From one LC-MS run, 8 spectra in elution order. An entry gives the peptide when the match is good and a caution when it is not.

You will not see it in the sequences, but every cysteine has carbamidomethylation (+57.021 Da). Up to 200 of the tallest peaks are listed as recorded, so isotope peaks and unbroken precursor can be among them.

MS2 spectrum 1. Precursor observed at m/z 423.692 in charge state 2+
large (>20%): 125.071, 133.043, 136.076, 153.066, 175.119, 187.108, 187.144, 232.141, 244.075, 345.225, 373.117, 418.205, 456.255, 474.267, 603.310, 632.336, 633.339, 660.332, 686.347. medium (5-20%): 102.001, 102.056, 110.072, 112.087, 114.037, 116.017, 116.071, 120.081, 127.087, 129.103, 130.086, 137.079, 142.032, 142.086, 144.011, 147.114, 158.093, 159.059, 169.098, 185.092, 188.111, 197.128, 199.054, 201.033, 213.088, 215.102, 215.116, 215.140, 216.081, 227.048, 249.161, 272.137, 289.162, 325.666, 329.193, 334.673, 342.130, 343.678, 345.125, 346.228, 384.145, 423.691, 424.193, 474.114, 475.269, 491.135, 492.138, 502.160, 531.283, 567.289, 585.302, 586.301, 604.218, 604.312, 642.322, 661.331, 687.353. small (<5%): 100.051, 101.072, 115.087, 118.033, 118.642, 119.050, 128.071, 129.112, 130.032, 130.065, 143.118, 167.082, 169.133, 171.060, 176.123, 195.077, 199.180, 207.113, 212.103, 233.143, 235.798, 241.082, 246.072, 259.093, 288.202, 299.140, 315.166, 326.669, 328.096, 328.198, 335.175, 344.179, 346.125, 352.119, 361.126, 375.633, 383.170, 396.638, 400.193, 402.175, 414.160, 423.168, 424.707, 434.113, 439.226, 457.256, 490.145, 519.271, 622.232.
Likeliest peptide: (+26.02)-CGEELGR
Match probability: 90%
Peak labels: 102.056 immonium E | 112.087 immonium R-NH3 | 133.043 immonium C(cam) | 158.093 y1-NH3 | 159.059 a1 | 175.119 y1 | 176.123 y1 isotope | 215.116 y2-NH3 | 216.081 a2 | 232.141 y2 | 233.143 y2 isotope | 244.075 b2 | 328.198 y3-NH3 | 345.125 a3 | 345.225 y3 | 346.125 a3 isotope | 346.228 y3 isotope | 373.117 b3 | 423.691 precursor(2+) | 424.193 precursor(2+) isotope | 456.255 y4-H2O | 457.256 y4-H2O isotope | 474.267 y4 | 475.269 y4 isotope | 502.160 b4 | 585.302 y5-H2O | 586.301 y5-H2O isotope | 603.310 y5 | 604.312 y5 isotope | 642.322 y6-H2O | 660.332 y6 | 661.331 y6 isotope

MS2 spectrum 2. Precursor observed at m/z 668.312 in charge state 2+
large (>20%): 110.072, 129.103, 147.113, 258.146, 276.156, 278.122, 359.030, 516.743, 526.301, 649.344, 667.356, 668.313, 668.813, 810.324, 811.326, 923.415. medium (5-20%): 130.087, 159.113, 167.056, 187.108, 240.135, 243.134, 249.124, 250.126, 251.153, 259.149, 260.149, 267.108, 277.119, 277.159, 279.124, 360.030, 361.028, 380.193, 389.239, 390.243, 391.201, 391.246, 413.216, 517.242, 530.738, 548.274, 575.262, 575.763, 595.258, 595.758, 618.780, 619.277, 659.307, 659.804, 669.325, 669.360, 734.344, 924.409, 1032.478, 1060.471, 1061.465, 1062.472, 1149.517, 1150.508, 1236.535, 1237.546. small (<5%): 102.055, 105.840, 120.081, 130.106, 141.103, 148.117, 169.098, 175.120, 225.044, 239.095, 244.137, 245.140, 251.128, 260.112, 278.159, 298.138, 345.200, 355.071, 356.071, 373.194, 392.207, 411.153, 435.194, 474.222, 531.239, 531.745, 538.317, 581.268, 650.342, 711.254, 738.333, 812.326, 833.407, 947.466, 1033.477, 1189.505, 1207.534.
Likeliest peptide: VSSDNVADLHEK with a sodium ion in place of a proton (+21.982 Da) (unlocalised)
Match probability: 90%
Peak labels: 102.055 immonium E | 110.072 immonium H | 129.103 y1-H2O | 130.087 y1-NH3 | 130.106 y1-H2O isotope | 147.113 y1 | 148.117 y1 isotope | 159.113 a2 | 169.098 b2-H2O | 187.108 b2 | 251.153 internal LH | 258.146 y2-H2O | 259.149 y2-H2O isotope | 267.108 internal HE | 276.156 y2 | 380.193 internal LHE | 413.216 y3 | 526.301 y4 | 530.738 b10(2+) | 531.239 b10(2+) isotope | 531.745 b10(2+) 2nd isotope | 575.262 y10(2+) | 575.763 y10(2+) isotope | 595.258 b11(2+) | 595.758 b11(2+) isotope | 618.780 y11(2+) | 619.277 y11(2+) isotope | 659.307 precursor-H2O(2+) | 659.804 precursor-H2O(2+) isotope | 668.313 precursor(2+) | 668.813 precursor(2+) isotope | 734.344 y6 | 810.324 b8 | 811.326 b8 isotope | 812.326 b8 2nd isotope | 833.407 y7 | 923.415 b9 | 947.466 y8 | 1032.478 a10 | 1033.477 a10 isotope | 1060.471 b10 | 1061.465 b10 isotope | 1062.472 y9 | 1149.517 y10 | 1189.505 b11 | 1236.535 y11 | 1237.546 y11 isotope

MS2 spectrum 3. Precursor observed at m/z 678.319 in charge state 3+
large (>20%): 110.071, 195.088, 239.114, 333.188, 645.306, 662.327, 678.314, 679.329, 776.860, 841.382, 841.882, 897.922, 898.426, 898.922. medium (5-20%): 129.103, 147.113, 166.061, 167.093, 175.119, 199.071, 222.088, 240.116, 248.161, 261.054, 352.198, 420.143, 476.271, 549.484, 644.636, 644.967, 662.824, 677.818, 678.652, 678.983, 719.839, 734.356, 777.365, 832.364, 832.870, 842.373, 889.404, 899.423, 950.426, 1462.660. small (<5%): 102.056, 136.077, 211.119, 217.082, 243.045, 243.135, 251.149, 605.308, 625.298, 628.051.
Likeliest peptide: THLENN(+0.98)RFGGSGSQVDSAR
Match probability: 85%
Alternative assignments: something else (15%)
Peak labels: 102.056 immonium E | 110.071 immonium H | 175.119 y1 | 211.119 a2 | 239.114 b2 | 240.116 b2 isotope | 243.135 internal LE | 251.149 internal HL | 333.188 y3 | 352.198 b3 | 644.636 y18(3+) | 644.967 y18(3+) isotope | 645.306 y18(3+) 2nd isotope | 662.327 y13(2+) | 662.824 y13(2+) isotope | 719.839 y14(2+) | 776.860 y15(2+) | 777.365 y15(2+) isotope | 841.382 y16(2+) | 841.882 y16(2+) isotope | 842.373 b16-NH3(2+) | 889.404 y9-NH3 | 897.922 y17(2+) | 898.426 y17(2+) isotope | 898.922 y17(2+) 2nd isotope | 899.423 y17(2+) 3rd isotope

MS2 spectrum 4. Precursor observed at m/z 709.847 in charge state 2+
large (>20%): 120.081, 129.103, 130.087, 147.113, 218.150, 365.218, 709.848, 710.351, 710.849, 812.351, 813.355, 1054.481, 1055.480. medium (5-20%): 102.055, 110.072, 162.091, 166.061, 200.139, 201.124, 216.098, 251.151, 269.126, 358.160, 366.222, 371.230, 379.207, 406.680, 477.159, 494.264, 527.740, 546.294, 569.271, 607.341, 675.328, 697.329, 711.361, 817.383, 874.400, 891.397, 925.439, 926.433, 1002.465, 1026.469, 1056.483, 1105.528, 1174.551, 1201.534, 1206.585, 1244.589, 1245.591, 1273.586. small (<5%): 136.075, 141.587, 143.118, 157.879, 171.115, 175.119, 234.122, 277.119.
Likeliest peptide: (+26.02)-EREQQDLEFAK
Match probability: 40%
Alternative assignments: something else (60%)
Peak labels: 102.055 immonium E | 120.081 immonium F | 129.103 y1-H2O | 130.087 y1-NH3 | 147.113 y1 | 200.139 y2-H2O | 201.124 y2-NH3 | 218.150 y2 | 277.119 internal EF | 358.160 internal DLE | 365.218 y3 | 366.222 y3 isotope | 406.680 b6(2+) | 494.264 y4 | 527.740 b8(2+) | 569.271 b4 | 607.341 y5 | 697.329 b5 | 709.848 precursor(2+) | 710.351 precursor(2+) isotope | 710.849 precursor(2+) 2nd isotope | 812.351 b6 | 813.355 b6 isotope | 925.439 b7 | 1054.481 b8 | 1055.480 b8 isotope | 1056.483 b8 2nd isotope | 1201.534 b9

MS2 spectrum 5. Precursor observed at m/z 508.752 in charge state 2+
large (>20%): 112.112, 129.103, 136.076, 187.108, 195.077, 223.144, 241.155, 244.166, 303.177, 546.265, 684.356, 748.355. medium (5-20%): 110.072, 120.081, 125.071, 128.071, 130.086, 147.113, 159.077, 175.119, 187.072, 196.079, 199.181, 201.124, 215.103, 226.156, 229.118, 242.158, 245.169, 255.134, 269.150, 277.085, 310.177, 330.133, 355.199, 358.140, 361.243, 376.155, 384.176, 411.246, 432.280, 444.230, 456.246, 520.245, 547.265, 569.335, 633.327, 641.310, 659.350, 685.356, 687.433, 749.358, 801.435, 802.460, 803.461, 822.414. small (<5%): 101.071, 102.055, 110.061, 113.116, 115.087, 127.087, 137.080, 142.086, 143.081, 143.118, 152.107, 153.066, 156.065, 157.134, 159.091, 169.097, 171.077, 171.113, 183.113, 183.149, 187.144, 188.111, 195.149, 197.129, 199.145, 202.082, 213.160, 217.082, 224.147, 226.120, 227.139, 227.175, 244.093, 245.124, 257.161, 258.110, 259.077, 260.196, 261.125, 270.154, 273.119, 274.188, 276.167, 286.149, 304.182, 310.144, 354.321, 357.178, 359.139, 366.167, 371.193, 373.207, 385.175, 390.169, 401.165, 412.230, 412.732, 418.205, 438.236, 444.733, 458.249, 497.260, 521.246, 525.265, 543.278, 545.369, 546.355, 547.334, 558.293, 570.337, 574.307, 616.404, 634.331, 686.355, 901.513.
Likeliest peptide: (+26.02)-ELDIM(+15.99)EPK
Match probability: 85%
Alternative assignments: something else (15%)
Peak labels: 102.055 immonium E | 128.071 a1 | 129.103 y1-H2O | 130.086 y1-NH3 | 147.113 y1 | 156.065 b1 | 226.156 y2-H2O | 227.139 y2-NH3 | 241.155 a2 | 242.158 a2 isotope | 244.166 y2 | 245.169 y2 isotope | 269.150 b2 | 270.154 b2 isotope | 355.199 y3-H2O | 366.167 b3-H2O | 373.207 y3 | 376.155 internal DIM(+15.99) | 384.176 b3 | 390.169 internal IM(+15.99)E | 456.246 y4-CH4SO | 497.260 b4 | 520.245 y4 | 521.246 y4 isotope | 633.327 y5 | 634.331 y5 isotope | 684.356 y6-CH4SO | 685.356 y6-CH4SO isotope | 686.355 y6-CH4SO 2nd isotope | 748.355 y6 | 749.358 y6 isotope

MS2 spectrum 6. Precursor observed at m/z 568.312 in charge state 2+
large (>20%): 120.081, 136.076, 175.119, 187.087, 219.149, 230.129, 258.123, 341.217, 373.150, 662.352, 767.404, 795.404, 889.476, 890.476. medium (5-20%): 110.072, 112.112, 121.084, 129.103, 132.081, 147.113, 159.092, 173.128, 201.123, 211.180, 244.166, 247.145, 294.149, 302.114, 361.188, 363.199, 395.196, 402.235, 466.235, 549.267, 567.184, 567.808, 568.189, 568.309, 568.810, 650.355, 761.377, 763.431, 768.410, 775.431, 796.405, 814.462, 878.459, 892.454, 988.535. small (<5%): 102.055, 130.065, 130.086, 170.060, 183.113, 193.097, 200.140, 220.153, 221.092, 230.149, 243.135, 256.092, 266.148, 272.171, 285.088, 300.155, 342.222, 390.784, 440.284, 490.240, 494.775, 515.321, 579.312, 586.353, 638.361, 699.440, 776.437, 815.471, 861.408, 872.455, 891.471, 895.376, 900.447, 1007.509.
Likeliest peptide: FVNLGIEPPK, carrying a sodium ion in place of a proton (+21.982 Da) at an undetermined site
Match probability: 90%
Peak labels: 120.081 immonium F | 121.084 immonium F isotope | 129.103 y1-H2O | 130.086 y1-NH3 | 147.113 y1 | 219.149 a2 | 220.153 a2 isotope | 244.166 y2 | 247.145 b2 | 341.217 y3 | 342.222 y3 isotope | 361.188 b3 | 494.775 y9(2+) | 568.309 precursor(2+) | 568.810 precursor(2+) isotope | 662.352 y6 | 767.404 a7 | 768.410 a7 isotope | 775.431 y7 | 776.437 y7 isotope | 795.404 b7 | 796.405 b7 isotope | 872.455 y8-NH3 | 889.476 y8 | 890.476 y8 isotope | 892.454 b8 | 988.535 y9

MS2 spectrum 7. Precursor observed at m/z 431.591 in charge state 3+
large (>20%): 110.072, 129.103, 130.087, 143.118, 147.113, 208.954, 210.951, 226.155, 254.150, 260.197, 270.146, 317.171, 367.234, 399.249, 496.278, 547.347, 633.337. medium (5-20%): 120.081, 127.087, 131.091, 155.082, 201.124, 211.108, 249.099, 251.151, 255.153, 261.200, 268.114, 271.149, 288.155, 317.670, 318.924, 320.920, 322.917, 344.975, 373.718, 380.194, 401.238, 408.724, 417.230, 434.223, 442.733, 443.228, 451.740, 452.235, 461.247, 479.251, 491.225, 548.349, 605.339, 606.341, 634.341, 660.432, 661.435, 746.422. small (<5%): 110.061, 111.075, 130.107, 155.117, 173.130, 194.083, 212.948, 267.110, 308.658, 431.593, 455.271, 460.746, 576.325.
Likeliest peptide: (+26.02)-VQIEHISSLIK
Match probability: 90%
Peak labels: 110.072 immonium H | 111.075 immonium H isotope | 129.103 y1-H2O | 130.087 y1-NH3 | 130.107 y1-H2O isotope | 131.091 y1-NH3 isotope | 147.113 y1 | 173.130 internal IS-CO | 201.124 internal IS | 226.155 a2 | 249.099 internal EH-H2O | 251.151 internal HI | 254.150 b2 | 255.153 b2 isotope | 260.197 y2 | 261.200 y2 isotope | 267.110 internal EH | 270.146 internal ISS-H2O | 271.149 internal ISS-H2O isotope | 288.155 internal ISS | 308.658 b5-NH3(2+) | 317.171 b5(2+) | 317.670 b5(2+) isotope | 367.234 b3 | 373.718 b6(2+) | 380.194 internal IEH | 399.249 y7(2+) | 401.238 internal ISSL | 417.230 b7(2+) | 431.593 precursor(3+) | 451.740 b8-H2O(2+) | 452.235 b8-NH3(2+) | 460.746 b8(2+) | 479.251 b4-NH3 | 496.278 b4 | 547.347 y5 | 548.349 y5 isotope | 605.339 a5 | 633.337 b5 | 634.341 b5 isotope | 660.432 y6 | 661.435 y6 isotope | 746.422 b6

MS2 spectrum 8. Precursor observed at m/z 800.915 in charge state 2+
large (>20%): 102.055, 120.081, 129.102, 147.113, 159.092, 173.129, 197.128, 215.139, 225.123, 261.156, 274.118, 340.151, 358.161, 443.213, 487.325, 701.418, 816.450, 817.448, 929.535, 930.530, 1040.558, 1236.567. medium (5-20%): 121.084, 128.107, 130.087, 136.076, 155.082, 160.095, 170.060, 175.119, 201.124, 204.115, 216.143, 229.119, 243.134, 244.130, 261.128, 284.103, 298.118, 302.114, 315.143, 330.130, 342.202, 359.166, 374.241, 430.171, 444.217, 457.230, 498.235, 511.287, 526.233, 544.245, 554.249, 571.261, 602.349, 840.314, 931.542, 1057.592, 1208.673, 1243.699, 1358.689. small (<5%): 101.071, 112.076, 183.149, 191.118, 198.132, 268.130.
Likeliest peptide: (+42.01)-SLDWQIDVDLLNK
Match probability: 85%
Alternative assignments: something else (15%)
Peak labels: 101.071 immonium Q | 102.055 a1 | 129.102 y1-H2O | 130.087 y1-NH3 | 147.113 y1 | 159.092 immonium W | 160.095 immonium W isotope | 201.124 internal LD-CO | 215.139 a2 | 216.143 a2 isotope | 225.123 b2-H2O | 229.119 internal LD | 243.134 b2 | 244.130 y2-NH3 | 261.156 y2 | 274.118 internal DW-CO | 302.114 internal DW | 330.130 internal DVD | 340.151 b3-H2O | 342.202 internal DLL | 358.161 b3 | 359.166 b3 isotope | 374.241 y3 | 430.171 internal DWQ | 443.213 internal IDVD | 444.217 internal IDVD isotope | 487.325 y4 | 526.233 b4-H2O | 544.245 b4 | 602.349 y5 | 701.418 y6 | 816.450 y7 | 817.448 y7 isotope | 929.535 y8 | 930.530 y8 isotope | 931.542 y8 2nd isotope | 1040.558 y9-NH3 | 1057.592 y9 | 1358.689 y11

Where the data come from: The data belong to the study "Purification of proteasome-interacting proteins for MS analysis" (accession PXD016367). Organism: Homo sapiens. Sample details: strain: HCT116; material: cells; genotype: PSMD6-EGFP-3xFLAG knock-in (homozygous); treatment: formaldehyde cross-linking 0.2%; extract: anti-FLAG pull-down, FLAG peptide elution. Protein digestion was performed with trypsin. Mass spectrometer Q Exactive, fragmentation HCD.